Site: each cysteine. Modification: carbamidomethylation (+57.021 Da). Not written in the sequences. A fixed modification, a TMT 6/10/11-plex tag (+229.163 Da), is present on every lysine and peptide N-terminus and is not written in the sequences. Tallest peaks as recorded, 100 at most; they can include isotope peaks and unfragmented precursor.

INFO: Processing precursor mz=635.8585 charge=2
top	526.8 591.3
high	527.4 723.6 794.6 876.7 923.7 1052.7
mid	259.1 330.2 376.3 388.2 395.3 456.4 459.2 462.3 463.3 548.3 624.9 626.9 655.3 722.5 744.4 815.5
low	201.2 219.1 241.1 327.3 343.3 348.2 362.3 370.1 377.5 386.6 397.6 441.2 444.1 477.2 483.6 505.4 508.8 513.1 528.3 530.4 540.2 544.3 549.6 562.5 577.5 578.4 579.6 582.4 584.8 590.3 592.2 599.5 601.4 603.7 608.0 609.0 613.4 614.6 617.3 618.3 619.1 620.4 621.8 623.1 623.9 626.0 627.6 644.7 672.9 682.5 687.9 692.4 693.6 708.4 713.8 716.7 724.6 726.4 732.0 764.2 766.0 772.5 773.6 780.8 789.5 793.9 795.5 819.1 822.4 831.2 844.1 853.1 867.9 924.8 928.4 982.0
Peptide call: LIAPVAEEEA - confident
Modifications: only the fixed ones
Calculated mass: 1269.7019 Da
Matched intensity: 38%
Protein: L-lactate dehydrogenase B chain (LDHB, P07195)
Location: 8-17
Organism: Homo sapiens
Explained peaks: 201.2 (y2-18), 219.1 (y2), 330.2 (y3-18), 348.2 (y3), 456.4 (b2), 459.2 (y4-18), 477.2 (y4), 527.4 (b3), 528.3 (b3 iso1), 548.3 (y5), 626.9 (p-18(2+)), 723.6 (b5), 724.6 (b5 iso1), 726.4 (y7-18), 744.4 (y7), 794.6 (b6), 795.5 (b6 iso1), 815.5 (y8), 923.7 (b7), 924.8 (b7 iso1), 1052.7 (b8)

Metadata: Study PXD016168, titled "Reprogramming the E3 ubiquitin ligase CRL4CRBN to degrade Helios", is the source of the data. The analysed material came from Homo sapiens. Recorded for this sample: run type: fraction series; strain: Jurkat; material: cells; health: T-cell acute lymphoblastic leukemia cell line; time: 4 hours; tmt channels: vehicle (DMSO) x3, ALV1 1 µM, ALV2 1 µM; fraction: 15. Digestion was done with trypsin. The mass spectrometer used was Orbitrap Fusion Lumos, with CID as the fragmentation method. The fragment scans are low resolution (about ±0.5 m/z).